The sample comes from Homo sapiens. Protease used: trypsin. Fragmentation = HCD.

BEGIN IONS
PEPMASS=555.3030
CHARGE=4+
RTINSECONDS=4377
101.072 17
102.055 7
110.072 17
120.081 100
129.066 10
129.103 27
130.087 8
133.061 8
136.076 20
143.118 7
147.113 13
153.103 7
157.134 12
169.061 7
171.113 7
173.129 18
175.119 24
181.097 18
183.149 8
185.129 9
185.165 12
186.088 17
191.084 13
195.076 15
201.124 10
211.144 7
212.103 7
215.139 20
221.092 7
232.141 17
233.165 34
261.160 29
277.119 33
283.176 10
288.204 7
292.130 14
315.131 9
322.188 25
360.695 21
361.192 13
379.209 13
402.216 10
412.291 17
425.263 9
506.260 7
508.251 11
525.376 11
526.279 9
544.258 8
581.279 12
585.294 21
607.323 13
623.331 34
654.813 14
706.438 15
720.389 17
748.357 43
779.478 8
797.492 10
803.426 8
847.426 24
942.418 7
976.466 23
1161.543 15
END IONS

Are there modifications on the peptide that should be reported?
Yes, modified as follows: carbamidomethylation on C16.

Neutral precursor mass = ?
Take the m/z, subtract 1.00728, multiply what remains by 4, and you get 2217.183 Da.

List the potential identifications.
KIAVIGQSLFGQEVYC(+57.02)HLR (confidence 0.99)

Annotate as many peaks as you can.
101.072,immonium Q
102.055,immonium E
110.072,immonium H
120.081,immonium F
136.076,immonium Y
175.119,y1
288.204,y2
315.131,int(GQE)
412.291,b4
425.263,y3
525.376,b5
544.258,y8-NH3 2+
581.279,y9 2+
585.294,y4
654.813,y10 2+
748.357,y5
779.478,b8-H2O
797.492,b8
847.426,y6
976.466,y7
1161.543,y9

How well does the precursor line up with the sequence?
The computed m/z is 555.3005; the error is therefore +4.5 ppm.

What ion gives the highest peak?
The signal at m/z 120.081 is annotated immonium F: the immonium ion of phenylalanine.

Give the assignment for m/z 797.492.
m/z 797.492, ion b8, the first 8 residues (KIAVIGQS), charge 1+.